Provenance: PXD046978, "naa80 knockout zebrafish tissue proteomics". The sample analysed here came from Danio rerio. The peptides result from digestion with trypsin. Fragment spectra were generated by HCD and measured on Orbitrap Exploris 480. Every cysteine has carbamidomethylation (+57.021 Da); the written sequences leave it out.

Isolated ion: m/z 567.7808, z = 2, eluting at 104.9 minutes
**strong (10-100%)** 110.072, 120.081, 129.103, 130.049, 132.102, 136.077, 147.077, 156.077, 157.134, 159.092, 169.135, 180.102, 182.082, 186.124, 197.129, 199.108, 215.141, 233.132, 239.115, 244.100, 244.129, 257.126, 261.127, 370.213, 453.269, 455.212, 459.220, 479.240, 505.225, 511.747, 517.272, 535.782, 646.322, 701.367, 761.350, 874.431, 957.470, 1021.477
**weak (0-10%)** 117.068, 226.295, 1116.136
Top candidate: IM(ox)LDEFITH, 99%
Modified residues: oxidation on M2
Calculated mass: 1133.5427 Da
Error: +3.8 ppm
Matched intensity: 50%
Protein match: Alcohol dehydrogenase 8a (adh8a, Q6P0S5)
Position in protein: 341-349
Taxon: Danio rerio
Peptide ends: one end was not made by the enzyme
Fragment assignments: 156.08 y1 +H, 257.13 y2 +T, 370.21 y3 +I, 517.27 y4 +F, 646.32 y5 +E, 761.35 y6 +D, 874.43 y7 +L, 1021.48 y8 +M(ox), 261.13 b2 +IM(ox), 239.12 y2-18, 957.47 y8-64, 197.13 b2-64, 233.13 a2, 535.78 prec-64^2, 215.14 IT internal, 110.07 immonium H, 120.08 immonium F